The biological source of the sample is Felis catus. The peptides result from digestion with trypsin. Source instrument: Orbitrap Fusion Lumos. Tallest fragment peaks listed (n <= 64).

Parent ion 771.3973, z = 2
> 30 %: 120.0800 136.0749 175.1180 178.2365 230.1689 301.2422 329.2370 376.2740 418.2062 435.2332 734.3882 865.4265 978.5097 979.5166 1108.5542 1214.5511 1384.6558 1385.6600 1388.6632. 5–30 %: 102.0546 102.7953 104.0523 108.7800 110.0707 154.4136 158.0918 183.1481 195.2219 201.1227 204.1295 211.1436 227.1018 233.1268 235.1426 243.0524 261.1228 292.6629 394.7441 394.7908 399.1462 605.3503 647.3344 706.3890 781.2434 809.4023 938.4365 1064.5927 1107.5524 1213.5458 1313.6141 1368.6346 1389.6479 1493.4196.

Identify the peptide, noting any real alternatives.
[TMT6plex]-VFEEMIEPYR
Estimated probability: 99%

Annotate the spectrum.
- 102.0546: E immonium
- 104.0523: M immonium
- 120.0800: F immonium
- 136.0749: Y immonium
- 158.0918: y1-NH3
- 175.1180: y1
- 230.1689: tag ion
- 301.2422: a1
- 329.2370: b1
- 418.2062: y3-NH3
- 435.2332: y3
- 605.3503: b3
- 706.3890: a4
- 734.3882: b4
- 865.4265: b5
- 978.5097: b6
- 1107.5524: b7
- 1213.5458: y9

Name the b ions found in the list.
b1, b3, b4, b5, b6 and b7.

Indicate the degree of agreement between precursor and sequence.
The calculated m/z is 771.3972, so the error is +0.1 ppm.

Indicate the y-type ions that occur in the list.
y1, y3 and y9.

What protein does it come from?
Solute carrier family 12 member 1 (SLC12A1, A0ABI7XXG8), residues 1023 to 1032.